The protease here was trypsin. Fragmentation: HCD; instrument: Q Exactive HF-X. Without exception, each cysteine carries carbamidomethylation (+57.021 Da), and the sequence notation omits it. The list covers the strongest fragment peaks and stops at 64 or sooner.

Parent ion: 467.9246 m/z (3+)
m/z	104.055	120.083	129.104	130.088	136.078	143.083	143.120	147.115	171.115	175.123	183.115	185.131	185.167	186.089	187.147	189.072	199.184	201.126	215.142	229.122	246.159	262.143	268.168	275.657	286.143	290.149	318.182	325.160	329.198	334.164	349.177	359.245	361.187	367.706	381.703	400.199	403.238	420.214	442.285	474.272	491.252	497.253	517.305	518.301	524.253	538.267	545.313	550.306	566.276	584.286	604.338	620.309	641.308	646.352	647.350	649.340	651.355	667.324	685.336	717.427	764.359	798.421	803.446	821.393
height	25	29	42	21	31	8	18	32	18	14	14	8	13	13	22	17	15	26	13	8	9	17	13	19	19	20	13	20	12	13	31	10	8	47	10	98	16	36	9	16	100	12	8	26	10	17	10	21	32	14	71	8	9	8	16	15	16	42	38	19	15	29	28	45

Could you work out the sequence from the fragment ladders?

The precursor is at m/z 467.9246, its charge is 3+, and its neutral mass is 1400.752 Da.

The y series is read from the C-terminus and starts from water plus a proton (19.018):
y1 147.115: +128.097 = K
y2 262.143: +115.028 = D
y3 349.177: +87.034 = S
y4 420.214: +71.037 = A
y5 491.252: +71.038 = A
y6 604.338: +113.086 = L/I
y7 717.427: +113.089 = L/I
From the end of the y ladder to the whole peptide (MH+): 684.33 = a gap (residues unknown)

The b series goes from the N-terminus, and its starting value is a proton (1.007):
b(n) 400.199: +399.192 = a gap (residues unknown)
b(n) 497.253: +97.054 = P
b(n) 584.286: +87.033 = S
b(n) 685.336: +101.050 = T
b(n) 798.421: +113.085 = L/I

The steps fix [gap 399.192]PSTLLAASDK, where a mass stands for residues that they leave open. Any L could be I.

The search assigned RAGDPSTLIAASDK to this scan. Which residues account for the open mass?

399.192 = RAGD (calculated 399.187)
The peptide's calculated mass is 1400.726 Da.

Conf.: 99%
Assignments: y1-18 = 129.104; y1-17 = 130.088; AA internal = 143.083; y1 = 147.115; IA internal = 185.131; TL-28 internal = 187.147; TL internal = 215.142; y2 = 262.143; b7-18^2+ = 334.164; y3 = 349.177; b4 = 400.199; y4 = 420.214; y5 = 491.252; b5 = 497.253; b6-18 = 566.276; b6 = 584.286; y6 = 604.338; b7-18 = 667.324; b7 = 685.336; y7 = 717.427; b8 = 798.421
Probable co-eluting peptide: LGDMSLGNK/2 at m/z 467.74, with b2 = 171.115; b3 = 286.143; y3 = 318.182; y5 = 518.301; y6 = 649.340; y8 = 821.393